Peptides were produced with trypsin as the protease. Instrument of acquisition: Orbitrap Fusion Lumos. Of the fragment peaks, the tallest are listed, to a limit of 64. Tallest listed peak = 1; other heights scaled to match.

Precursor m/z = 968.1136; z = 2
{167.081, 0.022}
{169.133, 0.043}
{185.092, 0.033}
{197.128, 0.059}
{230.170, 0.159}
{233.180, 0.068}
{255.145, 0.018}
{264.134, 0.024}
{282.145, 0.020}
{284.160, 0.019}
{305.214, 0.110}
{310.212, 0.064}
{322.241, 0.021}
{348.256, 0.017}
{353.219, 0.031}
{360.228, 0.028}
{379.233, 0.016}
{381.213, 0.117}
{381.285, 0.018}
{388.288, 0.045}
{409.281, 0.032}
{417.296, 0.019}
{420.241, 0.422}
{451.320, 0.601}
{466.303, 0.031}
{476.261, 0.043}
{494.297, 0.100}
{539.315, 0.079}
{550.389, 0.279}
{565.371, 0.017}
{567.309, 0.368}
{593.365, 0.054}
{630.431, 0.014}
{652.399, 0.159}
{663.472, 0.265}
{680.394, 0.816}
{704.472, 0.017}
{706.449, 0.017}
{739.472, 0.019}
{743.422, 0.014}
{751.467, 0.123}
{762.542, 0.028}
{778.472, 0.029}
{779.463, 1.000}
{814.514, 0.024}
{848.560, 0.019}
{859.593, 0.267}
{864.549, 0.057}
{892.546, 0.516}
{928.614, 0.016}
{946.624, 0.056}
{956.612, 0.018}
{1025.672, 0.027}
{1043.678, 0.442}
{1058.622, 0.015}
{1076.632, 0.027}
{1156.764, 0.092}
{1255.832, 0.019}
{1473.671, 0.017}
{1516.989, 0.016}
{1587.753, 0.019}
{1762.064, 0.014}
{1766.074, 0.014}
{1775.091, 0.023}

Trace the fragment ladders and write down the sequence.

Precursor at m/z 968.1136 and 2+, hence neutral mass 1934.213 Da.

y ladder, starting at 19.018 for water plus a proton, read from the C-terminus:
y1 451.320: +432.302 = K(+304.21)
y2 550.389: +99.069 = V
y3 663.472: +113.083 = L/I
y4 762.542: +99.070 = V
y5 859.593: +97.051 = P
y6 946.624: +87.031 = S
y7 1043.678: +97.054 = P
y8 1156.764: +113.086 = L/I
y9 1255.832: +99.068 = V
Whole peptide (MH+) minus the last y ion: 679.39 = a gap (residues unknown)

Beginning at a proton (1.007), read the b ions from the N-terminus:
b1 420.241: +419.234 = D with the terminal +304.21
b2 567.309: +147.068 = F
b3 680.394: +113.085 = L/I
b4 779.463: +99.069 = V
b5 892.546: +113.083 = L/I
b7 1076.632: +184.086 = a gap consistent with P + S

With a calculated mass of 1934.210 Da, [+304.2071]-DFLVIPSPVLVK[+304.2071] is the matched peptide. The steps do not tell L from I, so the letters chosen there are not shown by the ladders.

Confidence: 0.99
Ions assigned:
mz,ion
451.32,y1
550.39,y2
663.47,y3
762.54,y4
859.59,y5
946.62,y6
1043.68,y7
1156.76,y8
1255.83,y9
420.24,b1
567.31,b2
680.39,b3
779.46,b4
892.55,b5
1076.63,b7
928.61,y6-H2O
1025.67,y7-H2O
1058.62,b7-H2O
539.32,a2
652.40,a3
751.47,a4
864.55,a5
167.08,internal-PS-H2O
169.13,internal-PV-CO
185.09,internal-PS
197.13,internal-PV
264.13,internal-PSP-H2O
282.15,internal-PSP
284.16,internal-SPV
310.21,internal-VIP
360.23,internal-FLV
381.21,internal-PSPV
409.28,internal-PVLV
494.30,internal-PSPVL
593.37,internal-PSPVLV
305.21,tag ion